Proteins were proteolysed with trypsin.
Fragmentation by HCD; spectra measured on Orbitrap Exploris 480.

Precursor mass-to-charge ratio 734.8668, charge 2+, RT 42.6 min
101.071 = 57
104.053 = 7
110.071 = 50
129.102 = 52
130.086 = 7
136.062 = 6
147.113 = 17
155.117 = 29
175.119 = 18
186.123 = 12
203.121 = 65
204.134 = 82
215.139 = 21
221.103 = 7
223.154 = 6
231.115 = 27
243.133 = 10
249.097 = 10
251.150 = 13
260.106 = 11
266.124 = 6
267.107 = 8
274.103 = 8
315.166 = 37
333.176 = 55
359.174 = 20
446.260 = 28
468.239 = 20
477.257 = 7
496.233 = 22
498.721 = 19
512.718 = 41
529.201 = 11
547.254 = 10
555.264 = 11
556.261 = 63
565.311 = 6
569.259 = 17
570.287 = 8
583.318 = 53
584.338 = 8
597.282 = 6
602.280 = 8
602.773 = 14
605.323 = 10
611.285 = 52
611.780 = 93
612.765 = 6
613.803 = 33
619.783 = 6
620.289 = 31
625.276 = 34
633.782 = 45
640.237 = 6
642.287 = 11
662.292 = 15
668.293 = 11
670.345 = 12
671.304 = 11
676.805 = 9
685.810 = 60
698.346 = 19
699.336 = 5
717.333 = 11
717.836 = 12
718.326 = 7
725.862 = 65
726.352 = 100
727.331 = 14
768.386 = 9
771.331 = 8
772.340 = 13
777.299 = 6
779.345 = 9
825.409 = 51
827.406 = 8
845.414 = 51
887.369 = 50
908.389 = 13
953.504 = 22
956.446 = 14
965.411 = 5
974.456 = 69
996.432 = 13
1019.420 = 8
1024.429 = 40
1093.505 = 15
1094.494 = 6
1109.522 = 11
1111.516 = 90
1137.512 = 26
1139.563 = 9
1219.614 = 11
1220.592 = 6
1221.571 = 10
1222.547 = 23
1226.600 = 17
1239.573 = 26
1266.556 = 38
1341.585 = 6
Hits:
* ELSGEKGYSTLER 0.99
Modified residues: none
Intensity explained: 17%
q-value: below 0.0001
Residues the ladder does not order: G4-E5, S9-E12
Fragment matches:
- y1, 175.119
- a2, 215.139
- b2, 243.133
- y8^2+, 477.257
- y10^2+, 570.287
- y5, 605.323
- y11^2+, 613.803
- y12^2+, 670.345
- precursor-18^2+, 725.862
- precursor-17^2+, 726.352
- y6, 768.386
- y7, 825.409
- y8, 953.504
- y10, 1139.563
- y11, 1226.600